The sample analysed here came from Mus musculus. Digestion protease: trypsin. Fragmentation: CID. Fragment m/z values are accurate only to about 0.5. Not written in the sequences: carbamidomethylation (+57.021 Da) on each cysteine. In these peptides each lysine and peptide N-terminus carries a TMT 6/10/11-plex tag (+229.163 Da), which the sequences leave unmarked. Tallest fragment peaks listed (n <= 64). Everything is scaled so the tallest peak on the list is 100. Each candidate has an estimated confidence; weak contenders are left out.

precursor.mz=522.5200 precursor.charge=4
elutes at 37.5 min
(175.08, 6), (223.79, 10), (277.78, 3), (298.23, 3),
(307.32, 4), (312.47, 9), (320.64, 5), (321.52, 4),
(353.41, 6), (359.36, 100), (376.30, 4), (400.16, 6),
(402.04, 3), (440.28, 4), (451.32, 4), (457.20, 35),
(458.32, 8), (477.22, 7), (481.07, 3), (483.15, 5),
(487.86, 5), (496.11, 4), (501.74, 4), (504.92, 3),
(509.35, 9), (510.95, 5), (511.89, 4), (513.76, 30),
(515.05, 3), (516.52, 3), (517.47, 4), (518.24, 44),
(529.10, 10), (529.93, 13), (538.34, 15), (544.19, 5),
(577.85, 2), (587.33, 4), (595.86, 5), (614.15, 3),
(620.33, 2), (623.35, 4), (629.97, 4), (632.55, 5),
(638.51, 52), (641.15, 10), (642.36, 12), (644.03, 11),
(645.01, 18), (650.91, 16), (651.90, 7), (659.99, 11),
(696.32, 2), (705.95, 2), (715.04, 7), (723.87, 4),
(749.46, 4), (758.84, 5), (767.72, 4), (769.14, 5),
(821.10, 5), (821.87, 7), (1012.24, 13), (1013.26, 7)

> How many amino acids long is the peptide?
It contains 16 residues.

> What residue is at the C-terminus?
Residue: arginine (R).

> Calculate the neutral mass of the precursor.
Mass (neutral) 2086.051 Da, computed as (m/z − 1.00728) × 4.

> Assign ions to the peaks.
| m/z | ion |
|---|---|
| 175.08 | y_1 +R |
| 223.79 | y_3++ +RD |
| 538.34 | y_8++ |
| 359.36 | y_8+++ |
| 595.86 | y_9++ +D |
| 659.99 | y_10++ +Q |
| 723.87 | y_11++ +Q |
| 400.16 | b_2 +GL |
| 457.20 | b_3 +G |
| 641.15 | b_5 +PS |
| 769.14 | b_6 +Q |
| 1012.24 | b_8 +QD |
| 638.51 | b_15+++ |
| 529.10 | y_8-H2O++ |
| 650.91 | y_10-H2O++ |
| 518.24 | parent-H2O++++ |
| 458.32 | b_3 iso1 |
| 1013.26 | b_8 iso1 |

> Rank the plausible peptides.
GLGPSQQDPNRFDRDR - 0.99